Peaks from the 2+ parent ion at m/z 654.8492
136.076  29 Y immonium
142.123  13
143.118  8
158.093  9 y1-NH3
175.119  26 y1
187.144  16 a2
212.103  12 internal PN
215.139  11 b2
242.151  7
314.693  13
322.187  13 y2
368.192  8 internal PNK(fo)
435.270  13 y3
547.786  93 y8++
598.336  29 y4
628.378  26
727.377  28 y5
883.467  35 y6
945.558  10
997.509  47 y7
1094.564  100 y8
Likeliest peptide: LTPNK(fo)EYIFR
P(correct): 90%
Mods: formylation on K5
Theoretical neutral mass: 1307.6874 Da
Explained intensity: 86%
Bond coverage: 8 of 9
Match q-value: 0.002
Precursor neutral mass: 1307.684 Da
Residues whose order the peaks leave open: L1-T2

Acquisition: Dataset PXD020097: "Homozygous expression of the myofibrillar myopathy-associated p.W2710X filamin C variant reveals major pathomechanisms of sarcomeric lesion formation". The specimen is from Mus musculus. The sample: material: soleus muscle fiber sarcoplasm, laser-microdissected; extract: tryptic digest. Proteolysis: trypsin. The mass spectrometer was Q Exactive.